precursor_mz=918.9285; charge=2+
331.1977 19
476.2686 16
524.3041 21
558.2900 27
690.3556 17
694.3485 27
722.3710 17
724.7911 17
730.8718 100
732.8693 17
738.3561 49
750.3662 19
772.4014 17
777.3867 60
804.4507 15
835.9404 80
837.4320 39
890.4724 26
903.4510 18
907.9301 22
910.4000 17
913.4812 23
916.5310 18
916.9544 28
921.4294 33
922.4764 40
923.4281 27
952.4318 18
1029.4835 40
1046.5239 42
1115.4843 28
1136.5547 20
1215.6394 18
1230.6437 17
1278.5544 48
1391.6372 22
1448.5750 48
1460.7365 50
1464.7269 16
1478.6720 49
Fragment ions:
476.2686	y4
722.3710	b7
952.4318	y8
1115.4843	y9
1278.5544	y10
1391.6372	y11
1478.6720	y12
Peptide call: STGISLYYEMTDESLK
Match confidence: probable
Alternative assignments: n/a
Elemental formula: C80H125N17O30S; Precursor error: -4.1 ppm; Bonds covered: 6 of 15; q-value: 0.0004; Protein match: Elongation factor 2 (LOS1, Q9ASR1); Protein's organism: Arabidopsis thaliana; Observed mass: 1835.842 Da; Order not fixed by the main ion series: S1-I4, E9-D12, E13-K16

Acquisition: The sample under study is from Arabidopsis thaliana. Sample details: extract: IgG bead affinity purification, in-gel tryptic digest. Digest: trypsin. These spectra were measured on maXis.